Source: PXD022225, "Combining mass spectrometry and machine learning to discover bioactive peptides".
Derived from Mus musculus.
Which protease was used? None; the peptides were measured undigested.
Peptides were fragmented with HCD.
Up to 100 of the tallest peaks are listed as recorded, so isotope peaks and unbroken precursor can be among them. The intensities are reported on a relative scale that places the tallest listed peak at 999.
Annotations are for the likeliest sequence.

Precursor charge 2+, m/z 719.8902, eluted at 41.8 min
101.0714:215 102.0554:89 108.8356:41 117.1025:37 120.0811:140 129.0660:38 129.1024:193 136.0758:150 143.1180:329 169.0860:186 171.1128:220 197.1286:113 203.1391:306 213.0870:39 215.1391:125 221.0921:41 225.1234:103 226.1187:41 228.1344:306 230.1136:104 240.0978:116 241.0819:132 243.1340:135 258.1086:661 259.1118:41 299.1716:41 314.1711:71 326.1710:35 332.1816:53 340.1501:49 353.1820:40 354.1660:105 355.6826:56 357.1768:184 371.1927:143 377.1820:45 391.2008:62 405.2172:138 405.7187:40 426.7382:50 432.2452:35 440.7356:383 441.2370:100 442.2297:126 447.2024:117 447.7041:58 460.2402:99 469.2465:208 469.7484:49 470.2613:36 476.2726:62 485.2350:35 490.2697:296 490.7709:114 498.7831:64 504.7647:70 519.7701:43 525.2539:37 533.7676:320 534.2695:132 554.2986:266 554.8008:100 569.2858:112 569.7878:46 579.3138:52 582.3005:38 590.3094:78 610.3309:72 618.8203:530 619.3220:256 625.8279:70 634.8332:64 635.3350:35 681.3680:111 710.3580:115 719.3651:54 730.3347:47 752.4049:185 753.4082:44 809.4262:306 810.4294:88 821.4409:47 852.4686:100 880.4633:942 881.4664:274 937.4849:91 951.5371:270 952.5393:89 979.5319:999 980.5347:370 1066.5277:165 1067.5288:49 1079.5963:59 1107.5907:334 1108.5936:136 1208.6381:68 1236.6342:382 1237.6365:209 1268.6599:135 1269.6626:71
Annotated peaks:
203.1391,y2
332.1816,y3
460.2402,y4
1268.6599,y13
634.8332,y13++
171.1128,b2
610.3309,b6
681.3680,b7
752.4049,b8
809.4262,b9
405.2172,b9++
880.4633,b10
440.7356,b10++
979.5319,b11
490.2697,b11++
1107.5907,b12
554.2986,b12++
1236.6342,b13
618.8203,b13++
314.1711,y3-H2O
442.2297,y4-H2O
625.8279,y13-H2O++
143.1180,a2
852.4686,a10
951.5371,a11
1079.5963,a12
1208.6381,a13
129.0660,int. AG
197.1286,int. VP
215.1391,int. EL-CO
225.1234,int. EL-H2O
228.1344,int. VQ
230.1136,int. QE-CO
240.0978,int. QE-H2O
243.1340,int. EL
258.1086,int. QE
299.1716,int. AVQ
353.1820,int. QEL-H2O
357.1768,int. VQE
371.1927,int. QEL
470.2613,int. VQEL
582.3005,int. PRGEAA
101.0714,Q immonium
102.0554,E immonium
259.1118,int. QE iso1
405.7187,b9++ iso1
441.2370,b10++ iso1
490.7709,b11++ iso1
554.8008,b12++ iso1
619.3220,b13++ iso1
635.3350,y13++ iso1
753.4082,b8 iso1
810.4294,b9 iso1
881.4664,b10 iso1
952.5393,a11 iso1
980.5347,b11 iso1
1108.5936,b12 iso1
1237.6365,b13 iso1
1269.6626,y13 iso1
Top hit: AVPRGEAAGAVQELA
Match confidence: high
Modifications: none; Chemical formula: C61H103N19O21; Precursor mass error: +5.7 ppm; Bond coverage: 9 of 14; Protein: ProSAAS (Pcsk1n, Q9QXV0); Observed mass: 1437.766 Da; Stretches of unproven order: A1-V2, P3-E6, L14-A15